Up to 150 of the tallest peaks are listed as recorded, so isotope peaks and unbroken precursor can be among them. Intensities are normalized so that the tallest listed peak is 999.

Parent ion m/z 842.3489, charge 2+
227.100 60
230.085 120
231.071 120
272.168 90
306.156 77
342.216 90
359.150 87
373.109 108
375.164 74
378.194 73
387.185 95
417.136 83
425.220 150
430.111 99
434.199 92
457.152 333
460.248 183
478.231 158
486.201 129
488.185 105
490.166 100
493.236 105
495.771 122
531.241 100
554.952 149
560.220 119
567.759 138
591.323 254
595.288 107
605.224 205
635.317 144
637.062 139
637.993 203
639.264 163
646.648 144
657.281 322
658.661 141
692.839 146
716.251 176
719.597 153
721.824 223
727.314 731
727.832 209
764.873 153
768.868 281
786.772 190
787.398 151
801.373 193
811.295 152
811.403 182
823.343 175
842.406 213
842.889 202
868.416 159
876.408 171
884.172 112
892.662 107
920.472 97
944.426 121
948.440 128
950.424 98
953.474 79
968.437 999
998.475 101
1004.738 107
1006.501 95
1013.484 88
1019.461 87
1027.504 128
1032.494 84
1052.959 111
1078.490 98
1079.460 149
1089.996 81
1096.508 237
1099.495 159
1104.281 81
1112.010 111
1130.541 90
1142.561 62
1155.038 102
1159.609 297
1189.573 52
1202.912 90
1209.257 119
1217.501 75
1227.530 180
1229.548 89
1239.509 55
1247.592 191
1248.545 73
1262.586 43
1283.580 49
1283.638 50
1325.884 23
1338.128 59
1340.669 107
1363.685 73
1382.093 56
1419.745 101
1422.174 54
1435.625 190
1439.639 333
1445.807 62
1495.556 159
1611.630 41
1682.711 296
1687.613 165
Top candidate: DDPEMQPTYEMAEK (prob. 90%)
Calculated monoisotopic mass: 1682.6804 Da | Matched intensity: 21% | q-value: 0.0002
Peak annotations: 457.152 b4, 478.231 y4, 486.201 internal-PEMQ, 716.251 b6, 727.314 y12(2+), 950.424 y8-H2O, 968.437 y8, 1078.490 y9-H2O, 1079.460 y9-NH3, 1227.530 y10, 1435.625 y12-H2O

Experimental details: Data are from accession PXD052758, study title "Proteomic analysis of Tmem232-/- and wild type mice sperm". Organism of origin: Mus musculus. Experimental condition: material: sperm from caudal epididymis; time: 8 weeks old; multiplexed genotypes: Tmem232 knockout and wild type. Proteins were proteolysed with trypsin. Data acquired on timsTOF Pro. The software merged each recognised isotope cluster into one peak at charge 1.